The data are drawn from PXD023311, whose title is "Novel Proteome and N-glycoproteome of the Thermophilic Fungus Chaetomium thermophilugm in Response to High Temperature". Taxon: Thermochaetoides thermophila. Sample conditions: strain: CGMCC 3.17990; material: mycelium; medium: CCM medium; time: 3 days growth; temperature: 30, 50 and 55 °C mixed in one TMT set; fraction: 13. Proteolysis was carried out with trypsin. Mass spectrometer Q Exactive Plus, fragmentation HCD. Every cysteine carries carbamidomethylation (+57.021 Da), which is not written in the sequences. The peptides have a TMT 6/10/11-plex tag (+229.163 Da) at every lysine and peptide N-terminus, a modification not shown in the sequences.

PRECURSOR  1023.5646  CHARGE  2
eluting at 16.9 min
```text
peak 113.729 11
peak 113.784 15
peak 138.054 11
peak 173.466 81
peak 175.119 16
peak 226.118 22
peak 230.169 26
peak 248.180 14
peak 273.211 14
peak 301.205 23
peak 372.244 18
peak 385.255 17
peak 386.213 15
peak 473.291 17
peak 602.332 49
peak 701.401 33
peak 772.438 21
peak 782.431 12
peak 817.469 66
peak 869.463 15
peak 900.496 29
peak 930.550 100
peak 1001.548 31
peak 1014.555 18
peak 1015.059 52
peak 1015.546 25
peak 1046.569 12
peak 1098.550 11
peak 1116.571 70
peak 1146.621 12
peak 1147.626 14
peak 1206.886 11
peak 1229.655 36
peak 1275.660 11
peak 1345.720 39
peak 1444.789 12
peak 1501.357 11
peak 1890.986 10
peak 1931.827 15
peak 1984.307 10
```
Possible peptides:
  AATEVAQTDLPPTHPIR [99%]
Calculated monoisotopic mass: 2045.1108 Da | Error: +1.9 ppm | Matched intensity: 65% | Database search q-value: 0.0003 | Protein: Putative 14-3-3 protein (CTHT_0054410, G0SBQ5) | Position in protein: 132-148 | Measured neutral mass: 2045.115 Da
Peaks accounted for: 175.119 -> y1+, 230.169 -> tag ion, 273.211 -> a1+, 301.205 -> b1+, 372.244 -> b2+, 385.255 -> y3+, 473.291 -> b3+, 602.332 -> b4+, 701.401 -> b5+, 772.438 -> b6+, 817.469 -> y7+, 900.496 -> b7+, 930.550 -> y8+, 1001.548 -> b8+, 1014.555 -> prec-H2O++, 1116.571 -> b9+, 1146.621 -> y10+, 1147.626 -> y10+ iso1, 1229.655 -> b10+, 1345.720 -> y12+, 1444.789 -> y13+